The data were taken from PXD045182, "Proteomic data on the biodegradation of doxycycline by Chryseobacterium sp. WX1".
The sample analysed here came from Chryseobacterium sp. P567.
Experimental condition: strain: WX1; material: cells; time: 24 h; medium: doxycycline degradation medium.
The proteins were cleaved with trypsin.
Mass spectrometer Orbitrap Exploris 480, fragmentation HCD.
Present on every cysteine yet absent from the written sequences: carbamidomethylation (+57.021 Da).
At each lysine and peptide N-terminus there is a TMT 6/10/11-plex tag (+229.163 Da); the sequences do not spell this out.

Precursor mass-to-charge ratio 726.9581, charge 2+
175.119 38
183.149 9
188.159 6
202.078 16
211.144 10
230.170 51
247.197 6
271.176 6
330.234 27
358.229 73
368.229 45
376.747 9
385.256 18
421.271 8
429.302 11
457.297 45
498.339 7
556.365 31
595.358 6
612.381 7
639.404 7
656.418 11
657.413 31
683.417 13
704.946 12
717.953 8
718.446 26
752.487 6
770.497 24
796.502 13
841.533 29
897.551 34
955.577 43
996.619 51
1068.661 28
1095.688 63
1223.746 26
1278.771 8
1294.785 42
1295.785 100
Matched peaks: 175.119 (y1+) | 385.256 (y3+) | 498.339 (y4+) | 612.381 (y5+) | 683.417 (y6+) | 796.502 (y7+) | 897.551 (y8+) | 996.619 (y9+) | 1095.688 (y10+) | 358.229 (b1+) | 457.297 (b2+) | 556.365 (b3+) | 657.413 (b4+) | 770.497 (b5+) | 841.533 (b6+) | 955.577 (b7+) | 1068.661 (b8+) | 271.176 (y2-NH3+) | 368.229 (y3-NH3+) | 595.358 (y5-NH3+) | 639.404 (b4-H2O+) | 752.487 (b5-H2O+) | 330.234 (a1+) | 429.302 (a2+) | 717.953 (precursor-H2O++) | 718.446 (precursor-NH3++) | 183.149 (internal LP-CO) | 211.144 (internal LP) | 230.170 (tag ion)
Top hit: QVVTLANLPLR (prob. 99%)
PTMs: only the fixed ones
Theoretical neutral mass: 1451.9027 Da
Explained intensity: 76%
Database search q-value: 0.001
Observed mass: 1451.902 Da